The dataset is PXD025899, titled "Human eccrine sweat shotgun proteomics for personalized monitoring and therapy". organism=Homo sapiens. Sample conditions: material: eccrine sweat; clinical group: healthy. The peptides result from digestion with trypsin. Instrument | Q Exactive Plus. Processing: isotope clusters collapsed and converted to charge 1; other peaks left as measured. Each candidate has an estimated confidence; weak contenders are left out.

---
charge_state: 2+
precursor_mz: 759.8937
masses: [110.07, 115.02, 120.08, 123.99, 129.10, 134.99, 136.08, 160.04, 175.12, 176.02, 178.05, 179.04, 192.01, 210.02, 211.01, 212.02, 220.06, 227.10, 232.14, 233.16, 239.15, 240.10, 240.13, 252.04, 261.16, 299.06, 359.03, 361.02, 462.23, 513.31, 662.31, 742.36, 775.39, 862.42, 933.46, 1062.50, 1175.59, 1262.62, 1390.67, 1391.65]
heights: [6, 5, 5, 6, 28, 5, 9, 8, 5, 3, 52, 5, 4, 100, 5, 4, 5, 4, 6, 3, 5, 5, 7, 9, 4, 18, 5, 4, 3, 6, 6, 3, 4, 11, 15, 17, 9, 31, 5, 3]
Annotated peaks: {"1262.62": "y12+", "1062.50": "y10+", "933.46": "y9+", "862.42": "y8+", "1175.59": "y11+", "240.13": "b2-NH3+", "232.14": "y2+", "662.31": "y6+", "239.15": "b2-H2O+", "175.12": "y1+", "1390.67": "y13+", "775.39": "y7+", "462.23": "y4+"}
Top candidate: KQSLEASLAETEGR - secure, 99%
PTMs: none
Chemical formula: C62H107N19O25
Calculated mass: 1517.7686 Da
Precursor error: +2.8 ppm
Share of listed intensity explained: 28%
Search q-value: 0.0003
From protein: Keratin, type I cytoskeletal 10 (KRT10, P13645)
Protein positions: 386-399
Observed mass: 1517.773 Da
Cleavage: one end was not made by the enzyme